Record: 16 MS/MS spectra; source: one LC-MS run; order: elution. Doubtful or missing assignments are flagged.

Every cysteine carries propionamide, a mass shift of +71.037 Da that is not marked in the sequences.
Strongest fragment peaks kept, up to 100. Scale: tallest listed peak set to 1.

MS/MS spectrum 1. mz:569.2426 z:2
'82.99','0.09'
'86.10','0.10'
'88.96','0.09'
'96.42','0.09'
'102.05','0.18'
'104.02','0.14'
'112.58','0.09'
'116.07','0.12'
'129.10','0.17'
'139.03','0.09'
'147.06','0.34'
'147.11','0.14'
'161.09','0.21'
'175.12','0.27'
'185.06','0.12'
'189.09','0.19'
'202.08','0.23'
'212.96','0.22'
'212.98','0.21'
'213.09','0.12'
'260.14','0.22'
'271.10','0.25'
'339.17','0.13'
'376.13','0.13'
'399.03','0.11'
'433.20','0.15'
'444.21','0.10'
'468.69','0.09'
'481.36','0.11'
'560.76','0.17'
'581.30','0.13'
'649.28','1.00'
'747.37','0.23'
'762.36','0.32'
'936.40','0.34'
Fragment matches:
86.10: L/I immonium
102.05: E immonium
175.12: y1
185.06: b2-NH3
202.08: b2
376.13: b3
433.20: y3
649.28: y5
762.36: y6
936.40: y7
Assignment: SNCISEEER
Reliability: good
Next best: none close

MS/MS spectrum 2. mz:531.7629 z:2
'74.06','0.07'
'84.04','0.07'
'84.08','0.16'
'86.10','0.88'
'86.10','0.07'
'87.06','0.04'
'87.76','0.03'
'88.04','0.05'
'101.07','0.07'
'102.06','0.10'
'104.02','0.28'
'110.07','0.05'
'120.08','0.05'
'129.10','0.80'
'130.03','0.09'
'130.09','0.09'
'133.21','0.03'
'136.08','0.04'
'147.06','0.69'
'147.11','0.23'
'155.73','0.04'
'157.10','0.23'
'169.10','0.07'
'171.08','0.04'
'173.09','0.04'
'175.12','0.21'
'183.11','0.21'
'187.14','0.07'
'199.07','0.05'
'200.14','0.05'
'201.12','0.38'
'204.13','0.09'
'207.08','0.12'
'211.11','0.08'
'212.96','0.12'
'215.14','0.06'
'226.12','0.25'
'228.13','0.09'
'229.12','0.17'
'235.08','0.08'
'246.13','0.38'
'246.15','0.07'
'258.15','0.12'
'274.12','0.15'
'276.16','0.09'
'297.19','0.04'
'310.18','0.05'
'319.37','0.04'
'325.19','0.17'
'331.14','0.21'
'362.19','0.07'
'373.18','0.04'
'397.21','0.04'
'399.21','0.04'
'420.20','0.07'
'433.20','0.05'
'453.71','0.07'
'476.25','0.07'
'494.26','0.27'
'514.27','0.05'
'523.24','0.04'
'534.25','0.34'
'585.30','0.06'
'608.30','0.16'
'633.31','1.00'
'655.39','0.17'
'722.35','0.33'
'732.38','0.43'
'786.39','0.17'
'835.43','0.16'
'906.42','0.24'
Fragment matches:
87.06: N immonium
129.10: a2
157.10: b2
175.12: y1
246.15: y2
331.14: b3
420.20: y3
453.71: y7^2+
534.25: y4
633.31: y5
732.38: y6
906.42: y7
Assignment: GVCVVNCAR
Reliability: firm
Next best: none close
Further peaks fit a co-eluting peptide: EVINNPSYK [z=2] - y1 147.11, b2 229.12, y2 310.18, y3 397.21, y5 608.30, y6 722.35, y7 835.43

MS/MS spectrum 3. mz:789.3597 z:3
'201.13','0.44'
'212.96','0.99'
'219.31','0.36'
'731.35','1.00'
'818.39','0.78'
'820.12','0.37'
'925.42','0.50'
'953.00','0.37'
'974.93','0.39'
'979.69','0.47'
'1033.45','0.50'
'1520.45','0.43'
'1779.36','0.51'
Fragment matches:
201.13: b2
731.35: y7
818.39: y8
925.42: y17^2+
Assignment: LSTSQDAACKDVEESPETAEGK
Reliability: tentative
Next best: none close

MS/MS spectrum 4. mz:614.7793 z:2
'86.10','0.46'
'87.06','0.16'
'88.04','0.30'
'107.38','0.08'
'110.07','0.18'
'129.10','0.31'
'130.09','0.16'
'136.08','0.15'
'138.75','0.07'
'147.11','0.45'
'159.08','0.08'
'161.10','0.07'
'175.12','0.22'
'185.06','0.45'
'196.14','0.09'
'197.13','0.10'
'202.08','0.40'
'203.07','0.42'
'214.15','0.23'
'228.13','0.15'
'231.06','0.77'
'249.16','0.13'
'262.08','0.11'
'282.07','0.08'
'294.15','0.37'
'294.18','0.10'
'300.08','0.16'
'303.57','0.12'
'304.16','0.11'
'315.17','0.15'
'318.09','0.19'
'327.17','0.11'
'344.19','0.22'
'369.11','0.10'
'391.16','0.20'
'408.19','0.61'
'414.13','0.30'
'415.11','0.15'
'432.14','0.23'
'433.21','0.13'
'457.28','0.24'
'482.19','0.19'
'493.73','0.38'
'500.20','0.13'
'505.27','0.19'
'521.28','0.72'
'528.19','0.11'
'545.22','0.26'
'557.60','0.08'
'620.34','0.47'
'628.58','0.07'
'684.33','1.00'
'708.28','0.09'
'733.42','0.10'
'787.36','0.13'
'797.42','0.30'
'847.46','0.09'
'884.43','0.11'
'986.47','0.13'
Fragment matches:
86.10: L/I immonium
87.06: N immonium
88.04: a1
129.10: y1-H2O
130.09: y1-NH3
136.08: Y immonium
147.11: y1
202.08: internal-SN
203.07: a2
228.13: internal-NL
231.06: b2
262.08: internal-NM(+15.99)
294.15: y2
300.08: b3-H2O
315.17: internal-SNL
318.09: b3
344.19: y3-CH4SO
391.16: y3-NH3
408.19: y3
414.13: b4-H2O
415.11: b4-NH3
432.14: b4
457.28: y4-CH4SO
521.28: y4
528.19: b5-NH3
545.22: b5
620.34: y5-CH4SO
684.33: y5
708.28: b6
733.42: y6-CH4SO
797.42: y6
847.46: y7-CH4SO
Assignment: DDSNLYINM(+15.99)K
Reliability: firm
Next best: none close

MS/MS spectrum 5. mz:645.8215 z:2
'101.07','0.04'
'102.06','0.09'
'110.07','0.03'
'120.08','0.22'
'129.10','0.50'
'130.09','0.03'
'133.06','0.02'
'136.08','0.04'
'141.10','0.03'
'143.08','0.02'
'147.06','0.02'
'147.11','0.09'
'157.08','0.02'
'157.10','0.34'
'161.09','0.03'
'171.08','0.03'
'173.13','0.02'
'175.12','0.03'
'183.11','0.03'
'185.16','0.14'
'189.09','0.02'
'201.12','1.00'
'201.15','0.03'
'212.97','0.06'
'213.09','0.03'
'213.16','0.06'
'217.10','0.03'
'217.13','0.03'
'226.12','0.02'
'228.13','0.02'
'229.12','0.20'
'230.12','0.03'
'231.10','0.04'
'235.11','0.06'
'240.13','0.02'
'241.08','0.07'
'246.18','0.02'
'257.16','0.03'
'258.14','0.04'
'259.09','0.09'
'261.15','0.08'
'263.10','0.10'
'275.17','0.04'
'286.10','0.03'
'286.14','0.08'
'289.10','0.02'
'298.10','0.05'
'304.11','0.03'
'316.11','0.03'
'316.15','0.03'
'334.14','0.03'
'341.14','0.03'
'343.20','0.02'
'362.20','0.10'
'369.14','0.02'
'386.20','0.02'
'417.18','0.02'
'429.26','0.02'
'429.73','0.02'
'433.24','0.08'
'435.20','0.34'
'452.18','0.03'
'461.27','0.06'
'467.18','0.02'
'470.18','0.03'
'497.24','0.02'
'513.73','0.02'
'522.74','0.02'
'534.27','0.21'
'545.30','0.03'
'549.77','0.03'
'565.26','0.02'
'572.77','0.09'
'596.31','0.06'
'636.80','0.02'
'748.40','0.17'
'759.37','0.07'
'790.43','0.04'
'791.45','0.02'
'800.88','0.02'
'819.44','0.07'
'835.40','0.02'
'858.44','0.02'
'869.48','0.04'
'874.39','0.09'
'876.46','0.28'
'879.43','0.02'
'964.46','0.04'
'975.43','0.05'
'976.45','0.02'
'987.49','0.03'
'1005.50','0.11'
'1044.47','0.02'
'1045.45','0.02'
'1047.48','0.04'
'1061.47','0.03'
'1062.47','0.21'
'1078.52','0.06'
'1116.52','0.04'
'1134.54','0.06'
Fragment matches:
102.06: E immonium
129.10: a2
130.09: y1-NH3
147.11: y1
157.10: b2
258.14: a3
261.15: y3
286.14: b3
289.10: internal-CGG
298.10: internal-EEG-H2O
316.11: internal-EEG
343.20: internal-GATL
429.73: y9-H2O^2+
435.20: y4
534.27: y5
748.40: y7
819.44: y8
858.44: y9-H2O
876.46: y9
987.49: y10-H2O
1005.50: y10
1134.54: y11
Assignment: GVEEGATLVCGGK
Reliability: firm
Next best: none close

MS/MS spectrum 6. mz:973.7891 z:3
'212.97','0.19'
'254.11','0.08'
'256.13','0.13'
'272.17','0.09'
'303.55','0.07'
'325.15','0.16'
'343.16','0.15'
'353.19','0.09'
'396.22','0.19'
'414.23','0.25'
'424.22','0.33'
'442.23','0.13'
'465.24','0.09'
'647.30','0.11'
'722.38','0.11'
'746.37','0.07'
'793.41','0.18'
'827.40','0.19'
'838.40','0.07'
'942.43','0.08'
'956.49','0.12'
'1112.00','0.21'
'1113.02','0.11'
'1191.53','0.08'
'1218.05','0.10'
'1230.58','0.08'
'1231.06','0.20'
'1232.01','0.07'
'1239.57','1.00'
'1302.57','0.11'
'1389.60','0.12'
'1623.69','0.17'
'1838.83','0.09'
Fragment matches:
256.13: b3
272.17: y2
325.15: b4-H2O
343.16: b4
414.23: a5
424.22: b5-H2O
442.23: b5
827.40: y6
942.43: y7
1112.00: y19^2+
1230.58: y22-H2O^2+
1231.06: y22-NH3^2+
1239.57: y22^2+
1302.57: y10
1389.60: y11
1623.69: y13
1838.83: y15
Assignment: APSSVPGTPTSVTNPHSSSWDTYYQPR
Reliability: good
Next best: none close

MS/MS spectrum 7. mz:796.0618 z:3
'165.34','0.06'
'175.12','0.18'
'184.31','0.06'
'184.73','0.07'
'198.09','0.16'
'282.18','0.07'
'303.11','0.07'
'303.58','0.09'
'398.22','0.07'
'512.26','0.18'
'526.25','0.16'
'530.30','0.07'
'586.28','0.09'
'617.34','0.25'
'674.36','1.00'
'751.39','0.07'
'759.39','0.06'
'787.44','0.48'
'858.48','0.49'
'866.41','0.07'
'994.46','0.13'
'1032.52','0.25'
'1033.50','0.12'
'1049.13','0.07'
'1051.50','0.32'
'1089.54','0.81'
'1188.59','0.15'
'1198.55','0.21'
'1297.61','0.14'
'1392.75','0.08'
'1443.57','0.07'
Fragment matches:
175.12: y1
303.11: internal-GCA
398.22: b3
512.26: b4
526.25: b10^2+
530.30: y4
617.34: y5
674.36: y6
751.39: b7
787.44: y7
858.48: y8
866.41: b8
994.46: b9
1032.52: y9
1033.50: b10-H2O
1051.50: b10
1089.54: y10
1198.55: b11
1297.61: b12
Assignment: FLHNPAADQGFVGCALGSNIQR
Reliability: firm
Next best: none close

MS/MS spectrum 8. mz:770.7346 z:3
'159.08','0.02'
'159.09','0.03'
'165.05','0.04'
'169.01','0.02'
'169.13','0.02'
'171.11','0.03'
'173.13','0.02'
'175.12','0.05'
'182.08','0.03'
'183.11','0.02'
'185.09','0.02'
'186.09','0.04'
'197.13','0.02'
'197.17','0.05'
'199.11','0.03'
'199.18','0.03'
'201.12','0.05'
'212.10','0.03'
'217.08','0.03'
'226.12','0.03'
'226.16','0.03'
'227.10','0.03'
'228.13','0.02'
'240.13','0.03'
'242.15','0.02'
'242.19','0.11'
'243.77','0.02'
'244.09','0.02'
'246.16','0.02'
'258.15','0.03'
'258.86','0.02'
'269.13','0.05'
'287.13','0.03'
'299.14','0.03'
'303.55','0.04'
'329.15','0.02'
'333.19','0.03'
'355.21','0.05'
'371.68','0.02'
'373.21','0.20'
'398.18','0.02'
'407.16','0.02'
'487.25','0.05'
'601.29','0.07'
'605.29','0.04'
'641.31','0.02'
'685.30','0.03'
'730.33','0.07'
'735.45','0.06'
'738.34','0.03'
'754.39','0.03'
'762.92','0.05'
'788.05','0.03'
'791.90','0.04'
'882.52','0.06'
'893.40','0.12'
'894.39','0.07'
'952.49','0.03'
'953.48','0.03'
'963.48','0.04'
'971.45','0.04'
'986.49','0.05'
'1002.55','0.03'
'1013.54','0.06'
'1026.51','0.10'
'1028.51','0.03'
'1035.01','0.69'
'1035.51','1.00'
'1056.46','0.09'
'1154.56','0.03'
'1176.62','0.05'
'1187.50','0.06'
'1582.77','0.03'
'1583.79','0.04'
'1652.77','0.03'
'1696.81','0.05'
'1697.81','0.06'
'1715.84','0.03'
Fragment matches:
242.19: b2
258.15: y2-H2O
373.21: y3
407.16: internal-YEN
487.25: y4
601.29: y5
730.33: y6
893.40: y7
986.49: y16^2+
1026.51: y17-NH3^2+
1035.01: y17^2+
1035.51: y17^2+ iso1
1056.46: y8
1187.50: y9
1696.81: y14-H2O
1697.81: y14-NH3
Assignment: IKPTRPIGLFMYYENNPEK
Reliability: firm
Next best: none close

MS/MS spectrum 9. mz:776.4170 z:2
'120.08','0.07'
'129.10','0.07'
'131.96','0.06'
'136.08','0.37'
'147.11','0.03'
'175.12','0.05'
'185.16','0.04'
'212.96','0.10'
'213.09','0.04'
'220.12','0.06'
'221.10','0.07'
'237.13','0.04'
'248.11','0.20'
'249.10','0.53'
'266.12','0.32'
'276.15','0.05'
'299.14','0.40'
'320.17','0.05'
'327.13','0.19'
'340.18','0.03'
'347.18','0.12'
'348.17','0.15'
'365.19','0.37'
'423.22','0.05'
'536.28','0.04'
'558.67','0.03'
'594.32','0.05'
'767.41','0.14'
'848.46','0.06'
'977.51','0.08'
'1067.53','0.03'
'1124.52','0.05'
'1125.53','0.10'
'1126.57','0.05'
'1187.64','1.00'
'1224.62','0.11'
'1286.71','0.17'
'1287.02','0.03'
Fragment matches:
120.08: F immonium
175.12: y1
237.13: internal-HV
248.11: b2-H2O
249.10: b2-NH3
266.12: b2
347.18: b3-H2O
348.17: b3-NH3
365.19: b3
594.32: y10^2+
767.41: precursor-H2O^2+
848.46: y7
977.51: y8
1187.64: y10
1286.71: y11
Assignment: QHVPLEEFVANLR
Reliability: good
Next best: none close

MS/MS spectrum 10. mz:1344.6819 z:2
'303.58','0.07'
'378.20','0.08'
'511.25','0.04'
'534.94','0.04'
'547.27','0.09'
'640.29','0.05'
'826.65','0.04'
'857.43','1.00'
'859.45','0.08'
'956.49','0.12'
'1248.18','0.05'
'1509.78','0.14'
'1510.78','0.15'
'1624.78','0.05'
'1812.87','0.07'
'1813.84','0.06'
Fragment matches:
378.20: b3
511.25: internal-PGGVAE
547.27: y5
857.43: y9
859.45: b8-NH3
956.49: y10
1509.78: y16
1510.78: y16 iso1
1812.87: y19
Assignment: TIYISGQLGMDPASGQLVPGGVAEEAK
Reliability: tentative
Next best: none close

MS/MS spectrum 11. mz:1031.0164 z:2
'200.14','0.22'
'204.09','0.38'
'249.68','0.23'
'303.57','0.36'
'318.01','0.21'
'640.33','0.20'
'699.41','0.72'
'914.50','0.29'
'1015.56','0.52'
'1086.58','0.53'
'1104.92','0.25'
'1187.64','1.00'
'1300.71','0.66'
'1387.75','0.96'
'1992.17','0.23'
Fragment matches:
699.41: y7
914.50: y9
1015.56: y10
1086.58: y11
1187.64: y12
1300.71: y13
1387.75: y14
Assignment: DENPFASLTATSQPIAATAR
Reliability: good
Next best: none close

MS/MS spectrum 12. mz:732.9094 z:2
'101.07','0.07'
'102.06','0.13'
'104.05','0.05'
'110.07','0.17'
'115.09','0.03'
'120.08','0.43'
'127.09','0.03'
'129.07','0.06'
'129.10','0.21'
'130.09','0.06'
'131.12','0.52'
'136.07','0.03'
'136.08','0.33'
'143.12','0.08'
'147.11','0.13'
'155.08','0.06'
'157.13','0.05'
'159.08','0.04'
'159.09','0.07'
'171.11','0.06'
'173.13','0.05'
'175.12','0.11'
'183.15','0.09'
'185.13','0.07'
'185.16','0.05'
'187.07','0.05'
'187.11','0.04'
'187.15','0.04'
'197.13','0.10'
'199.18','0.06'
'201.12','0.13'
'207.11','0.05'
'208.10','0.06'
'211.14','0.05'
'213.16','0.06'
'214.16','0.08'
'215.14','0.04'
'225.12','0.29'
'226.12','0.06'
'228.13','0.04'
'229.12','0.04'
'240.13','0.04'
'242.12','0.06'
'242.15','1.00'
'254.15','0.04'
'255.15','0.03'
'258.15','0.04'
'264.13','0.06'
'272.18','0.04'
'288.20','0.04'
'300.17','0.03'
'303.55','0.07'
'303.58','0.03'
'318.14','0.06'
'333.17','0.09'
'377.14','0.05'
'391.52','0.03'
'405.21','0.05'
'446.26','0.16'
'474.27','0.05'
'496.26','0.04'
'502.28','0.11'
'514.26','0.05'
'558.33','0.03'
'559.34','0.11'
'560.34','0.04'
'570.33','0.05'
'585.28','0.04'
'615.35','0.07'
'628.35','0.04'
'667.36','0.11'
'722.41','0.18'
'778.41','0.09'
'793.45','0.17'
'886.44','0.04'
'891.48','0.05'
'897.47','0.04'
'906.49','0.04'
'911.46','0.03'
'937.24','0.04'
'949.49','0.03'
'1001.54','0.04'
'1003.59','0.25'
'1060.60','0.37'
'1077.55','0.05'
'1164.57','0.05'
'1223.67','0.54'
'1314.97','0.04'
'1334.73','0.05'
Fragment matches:
101.07: Q immonium
102.06: E immonium
127.09: internal-GP-CO
129.10: y1-H2O
130.09: y1-NH3
136.08: Y immonium
143.12: internal-LG-CO
147.11: y1
155.08: internal-GP
157.13: internal-LA-CO
159.08: internal-GE-CO
171.11: internal-LG
183.15: internal-PL-CO
185.13: internal-LA
187.07: internal-GE
211.14: internal-PL
214.16: a2
225.12: b2-NH3
242.15: b2
258.15: y2-H2O
318.14: internal-YGP
333.17: y3
405.21: b3
446.26: y4
558.33: internal-PLAYI
559.34: y5
667.36: y12-H2O^2+
722.41: y6
793.45: y7
1001.54: b9-H2O
1003.59: y9
1060.60: y10
1223.67: y11
Assignment: LQYGPLAYILGEK
Reliability: firm
Next best: none close

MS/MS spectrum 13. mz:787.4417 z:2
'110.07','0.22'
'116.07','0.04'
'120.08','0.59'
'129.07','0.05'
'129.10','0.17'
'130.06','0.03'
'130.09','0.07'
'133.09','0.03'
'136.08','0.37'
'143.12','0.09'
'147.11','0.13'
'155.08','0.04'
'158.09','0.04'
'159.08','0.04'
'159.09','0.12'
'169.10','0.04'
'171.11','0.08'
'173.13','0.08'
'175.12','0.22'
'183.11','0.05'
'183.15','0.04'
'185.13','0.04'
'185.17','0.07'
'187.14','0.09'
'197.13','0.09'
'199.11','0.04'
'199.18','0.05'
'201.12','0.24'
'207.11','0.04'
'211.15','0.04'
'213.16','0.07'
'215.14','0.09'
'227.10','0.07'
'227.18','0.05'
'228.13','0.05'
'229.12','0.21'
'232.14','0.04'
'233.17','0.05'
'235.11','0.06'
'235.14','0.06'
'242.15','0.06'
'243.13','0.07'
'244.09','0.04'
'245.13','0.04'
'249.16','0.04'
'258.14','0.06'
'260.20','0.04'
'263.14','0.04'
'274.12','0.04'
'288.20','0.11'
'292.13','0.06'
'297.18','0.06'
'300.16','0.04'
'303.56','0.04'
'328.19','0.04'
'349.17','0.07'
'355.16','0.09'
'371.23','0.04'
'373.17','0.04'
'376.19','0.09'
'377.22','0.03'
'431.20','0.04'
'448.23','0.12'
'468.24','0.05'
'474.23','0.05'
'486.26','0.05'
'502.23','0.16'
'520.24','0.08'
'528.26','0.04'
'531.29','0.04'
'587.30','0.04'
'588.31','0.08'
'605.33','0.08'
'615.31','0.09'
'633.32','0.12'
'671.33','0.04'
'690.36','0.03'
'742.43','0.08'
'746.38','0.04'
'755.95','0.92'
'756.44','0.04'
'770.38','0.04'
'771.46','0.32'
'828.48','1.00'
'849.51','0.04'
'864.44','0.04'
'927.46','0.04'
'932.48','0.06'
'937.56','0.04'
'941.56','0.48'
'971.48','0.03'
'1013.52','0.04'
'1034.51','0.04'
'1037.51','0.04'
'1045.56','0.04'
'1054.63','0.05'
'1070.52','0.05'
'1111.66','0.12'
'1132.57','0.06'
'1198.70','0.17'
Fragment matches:
120.08: F immonium
143.12: internal-GL-CO
155.08: internal-GP
158.09: y1-NH3
171.11: internal-GL
175.12: y1
183.15: internal-PL-CO
185.17: internal-IV-CO
199.18: internal-LI-CO
201.12: a2
207.11: internal-FS-CO
211.15: internal-PL
213.16: internal-IV
227.18: internal-LI
229.12: b2
235.11: internal-FS
258.14: internal-SGL
274.12: internal-FSG-H2O
292.13: internal-FSG
349.17: y2
371.23: internal-SGLI
376.19: b3
431.20: y3-NH3
448.23: y3
502.23: b5-H2O
520.24: b5
605.33: a6
615.31: b6-H2O
633.32: b6
771.46: y6
828.48: y7
941.56: y8
1054.63: y9
1111.66: y10
1198.70: y11
Assignment: DLFSGLIGPLIVCR
Reliability: firm
Next best: none close

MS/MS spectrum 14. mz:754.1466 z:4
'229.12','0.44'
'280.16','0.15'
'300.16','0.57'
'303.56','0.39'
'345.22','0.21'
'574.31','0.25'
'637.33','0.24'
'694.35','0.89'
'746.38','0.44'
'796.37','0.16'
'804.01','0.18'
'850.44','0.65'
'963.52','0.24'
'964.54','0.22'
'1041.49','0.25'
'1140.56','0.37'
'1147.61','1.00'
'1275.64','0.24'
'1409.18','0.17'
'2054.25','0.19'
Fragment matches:
229.12: b2
300.16: b3
345.22: y3
574.31: y11^2+
637.33: y5
694.35: y6
850.44: y8
963.52: y9
1041.49: b9
1140.56: b10
1147.61: y11
Assignment: DLAWLQQADVVVAEVTQPSLGVGYELGR
Reliability: good
Next best: none close

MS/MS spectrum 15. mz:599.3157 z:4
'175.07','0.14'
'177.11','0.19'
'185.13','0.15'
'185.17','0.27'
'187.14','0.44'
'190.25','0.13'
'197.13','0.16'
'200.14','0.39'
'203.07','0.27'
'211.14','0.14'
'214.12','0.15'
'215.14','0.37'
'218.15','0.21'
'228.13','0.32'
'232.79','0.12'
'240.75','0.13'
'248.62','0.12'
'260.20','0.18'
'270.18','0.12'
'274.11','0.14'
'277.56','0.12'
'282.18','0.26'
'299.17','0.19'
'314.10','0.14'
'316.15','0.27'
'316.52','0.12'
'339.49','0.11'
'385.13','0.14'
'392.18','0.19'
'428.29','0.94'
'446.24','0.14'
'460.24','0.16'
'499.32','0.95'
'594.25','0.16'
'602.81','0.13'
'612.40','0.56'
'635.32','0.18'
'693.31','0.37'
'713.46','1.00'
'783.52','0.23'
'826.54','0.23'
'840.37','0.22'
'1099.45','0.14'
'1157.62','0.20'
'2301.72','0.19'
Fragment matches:
175.07: a2
185.13: internal-LA
187.14: internal-IT-CO
197.13: internal-IT-H2O
200.14: y2-H2O
203.07: b2
211.14: internal-PL
214.12: internal-VN
215.14: internal-IT
218.15: y2
228.13: internal-NL
274.11: internal-ADS
282.18: internal-IAP
299.17: internal-NLA
316.15: b3
392.18: internal-DLY
428.29: y4
499.32: y5
594.25: b5
612.40: y6
693.31: b6
713.46: y7
826.54: y8
840.37: b7
Assignment: SDLYDVFVNLADSEITIAPLAK
Reliability: firm
Next best: none close

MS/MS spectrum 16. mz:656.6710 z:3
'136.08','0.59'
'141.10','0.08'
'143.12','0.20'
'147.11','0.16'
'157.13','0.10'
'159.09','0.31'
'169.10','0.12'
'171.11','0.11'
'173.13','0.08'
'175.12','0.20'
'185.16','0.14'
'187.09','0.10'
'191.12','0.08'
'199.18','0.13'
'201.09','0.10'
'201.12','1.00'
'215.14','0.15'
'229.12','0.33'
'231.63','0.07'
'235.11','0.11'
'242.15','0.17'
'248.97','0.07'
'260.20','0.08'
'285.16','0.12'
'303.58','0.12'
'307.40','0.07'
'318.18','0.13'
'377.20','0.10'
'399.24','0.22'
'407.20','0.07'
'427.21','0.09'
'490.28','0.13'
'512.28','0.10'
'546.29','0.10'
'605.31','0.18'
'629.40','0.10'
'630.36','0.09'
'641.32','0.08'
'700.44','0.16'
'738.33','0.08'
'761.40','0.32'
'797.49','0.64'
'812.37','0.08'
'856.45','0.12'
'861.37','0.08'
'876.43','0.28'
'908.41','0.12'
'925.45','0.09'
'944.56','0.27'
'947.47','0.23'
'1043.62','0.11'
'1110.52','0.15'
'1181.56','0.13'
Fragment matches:
136.08: Y immonium
143.12: internal-GL-CO
147.11: y1
171.11: internal-GL
201.12: a2
215.14: internal-LT
229.12: b2
235.11: internal-AY
242.15: internal-LQ
318.18: internal-IFG
377.20: y3
490.28: y4
546.29: b5
605.31: y5
761.40: y7
876.43: y8
947.47: y9
1110.52: y10
1181.56: y11
Assignment: DIFGLLQAYADGVDLTEK
Reliability: firm
Next best: none close

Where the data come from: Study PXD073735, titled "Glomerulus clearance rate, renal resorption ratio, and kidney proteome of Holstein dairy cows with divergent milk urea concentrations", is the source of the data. Origin (species): Bos taurus. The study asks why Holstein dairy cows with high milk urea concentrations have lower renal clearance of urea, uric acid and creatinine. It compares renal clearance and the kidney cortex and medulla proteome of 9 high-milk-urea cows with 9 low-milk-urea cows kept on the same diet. Experimental condition: strain: German Holstein; material: kidney cortex and medulla; medium: total mixed ration, 15% crude protein. Peptides were produced with trypsin as the protease. For these measurements the instrument was Q Exactive HF.